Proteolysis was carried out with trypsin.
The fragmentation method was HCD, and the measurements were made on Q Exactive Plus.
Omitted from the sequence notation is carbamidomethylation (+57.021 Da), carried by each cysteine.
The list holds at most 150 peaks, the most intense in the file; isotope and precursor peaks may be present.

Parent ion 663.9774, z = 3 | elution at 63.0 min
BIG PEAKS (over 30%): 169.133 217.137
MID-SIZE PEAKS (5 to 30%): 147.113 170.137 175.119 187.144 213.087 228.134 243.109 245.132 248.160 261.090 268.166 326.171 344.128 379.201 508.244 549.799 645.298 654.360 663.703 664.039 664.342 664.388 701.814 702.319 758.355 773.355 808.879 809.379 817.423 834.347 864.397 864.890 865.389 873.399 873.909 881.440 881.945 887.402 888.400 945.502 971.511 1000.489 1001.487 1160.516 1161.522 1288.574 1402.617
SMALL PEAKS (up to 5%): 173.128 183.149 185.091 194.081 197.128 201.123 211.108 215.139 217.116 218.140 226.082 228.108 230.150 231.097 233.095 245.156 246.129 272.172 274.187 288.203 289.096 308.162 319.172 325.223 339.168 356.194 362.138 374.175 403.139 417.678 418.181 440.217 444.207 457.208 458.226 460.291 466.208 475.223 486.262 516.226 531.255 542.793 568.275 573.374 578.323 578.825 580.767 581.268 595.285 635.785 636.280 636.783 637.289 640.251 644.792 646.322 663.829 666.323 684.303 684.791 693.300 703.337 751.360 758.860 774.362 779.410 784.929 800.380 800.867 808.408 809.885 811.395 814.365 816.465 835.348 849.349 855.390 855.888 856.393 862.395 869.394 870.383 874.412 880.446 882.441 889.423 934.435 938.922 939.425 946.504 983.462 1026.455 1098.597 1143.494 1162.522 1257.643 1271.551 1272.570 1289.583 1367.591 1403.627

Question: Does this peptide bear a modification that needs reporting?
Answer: No, none.

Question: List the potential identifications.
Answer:
- LMETLNQCINAGHEMTK: 99%

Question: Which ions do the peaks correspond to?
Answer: 147.113 y1 +K, 248.160 y2 +T, 379.201 y3 +M, 508.244 y4 +E, 645.298 y5 +H, 702.319 y6 +G, 773.355 y7 +A, 887.402 y8 +N, 444.207 y8++, 1000.489 y9 +I, 1160.516 y10 +C, 580.767 y10++, 1288.574 y11 +Q, 644.792 y11++, 1402.617 y12 +N, 701.814 y12++, 758.355 y13++ +L, 808.879 y14++ +T, 873.399 y15++ +E, 938.922 y16++ +M, 245.132 b2 +LM, 374.175 b3 +E, 475.223 b4 +T, 230.150 y2-H2O, 869.394 y8-H2O, 870.383 y8-NH3, 983.462 y9-NH3, 1143.494 y10-NH3, 635.785 y11-H2O++, 636.280 y11-NH3++, 693.300 y12-NH3++, 864.397 y15-H2O++, 457.208 b4-H2O, 217.137 a2, 187.144 internal TL-CO, 197.128 internal TL-H2O, 213.087 internal ET-H2O, 215.139 internal TL, 231.097 internal ET, 233.095 internal MT, 243.109 internal NQ, 261.090 internal ME, 289.096 internal QC, 344.128 internal MET-H2O, 356.194 internal LNQ, 362.138 internal MET, 403.139 internal NQC, 458.226 internal ETLN, 516.226 internal LNQC, 218.140 a2 isotope, 581.268 y10++ isotope, 636.783 y11-NH3++ isotope, 637.289 y11-NH3++ 2nd isotope, 758.860 y13++ isotope, 774.362 y7 isotope, 809.379 y14++ isotope, 809.885 y14++ 2nd isotope, 873.909 y15++ isotope, 874.412 y15++ 2nd isotope, 888.400 y8 isotope, 939.425 y16++ isotope, 1001.487 y9 isotope, 1161.522 y10 isotope, 1162.522 y10 2nd isotope, 1289.583 y11 isotope, 1403.627 y12 isotope
Probably co-isolated: VQFIDEPVKATTEPDGSR (3+), giving 175.119 y1, 228.134 b2, 319.172 y3, 531.255 y5, 862.395 y8, 1257.643 y12